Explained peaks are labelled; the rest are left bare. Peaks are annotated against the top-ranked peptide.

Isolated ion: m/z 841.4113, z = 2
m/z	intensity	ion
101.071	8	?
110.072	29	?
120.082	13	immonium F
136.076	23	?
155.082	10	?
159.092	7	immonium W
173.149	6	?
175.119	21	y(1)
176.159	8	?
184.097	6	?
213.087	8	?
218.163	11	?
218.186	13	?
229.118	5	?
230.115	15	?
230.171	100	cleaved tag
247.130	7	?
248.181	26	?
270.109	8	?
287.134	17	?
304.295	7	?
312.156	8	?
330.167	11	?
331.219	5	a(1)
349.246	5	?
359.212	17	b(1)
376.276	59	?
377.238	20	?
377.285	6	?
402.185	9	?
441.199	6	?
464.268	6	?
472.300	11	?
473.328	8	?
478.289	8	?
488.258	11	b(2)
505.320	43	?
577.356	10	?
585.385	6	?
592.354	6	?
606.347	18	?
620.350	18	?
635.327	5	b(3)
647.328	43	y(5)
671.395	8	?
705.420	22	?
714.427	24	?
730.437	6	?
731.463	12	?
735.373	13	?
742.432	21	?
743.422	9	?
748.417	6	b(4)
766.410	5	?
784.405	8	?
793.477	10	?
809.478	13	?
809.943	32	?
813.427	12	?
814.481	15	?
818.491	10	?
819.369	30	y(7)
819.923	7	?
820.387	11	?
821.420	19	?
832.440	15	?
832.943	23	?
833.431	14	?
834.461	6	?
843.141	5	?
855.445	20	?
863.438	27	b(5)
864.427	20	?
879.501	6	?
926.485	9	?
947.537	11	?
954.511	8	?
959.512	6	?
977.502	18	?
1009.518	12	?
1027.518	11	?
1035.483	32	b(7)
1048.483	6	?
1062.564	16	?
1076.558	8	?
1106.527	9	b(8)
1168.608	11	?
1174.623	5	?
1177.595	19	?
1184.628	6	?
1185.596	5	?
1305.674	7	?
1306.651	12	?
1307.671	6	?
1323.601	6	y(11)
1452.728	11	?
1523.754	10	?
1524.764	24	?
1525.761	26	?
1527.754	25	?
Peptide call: [TMT6plex]-EQ[Deamidated]FLDGDAWTNR (0.90)
Modifications: a TMT 6/10/11-plex tag on the N-terminus and deamidation on Q2 | Precursor mass error: +8.0 ppm | Intensity explained: 23% | Bonds covered: 8 of 11 | Neutral mass: 1680.808 Da | Residues the ladder does not order: G6-D7, W9-N11

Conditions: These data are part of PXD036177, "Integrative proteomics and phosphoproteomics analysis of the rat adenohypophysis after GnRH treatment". The analysed material came from Rattus norvegicus. The sample: material: adenohypophysis; multiplexed conditions: negative control and GnRH (gonadorelin) treated. enzyme=trypsin. The fragmentation method was HCD, and the measurements were made on Q Exactive HF.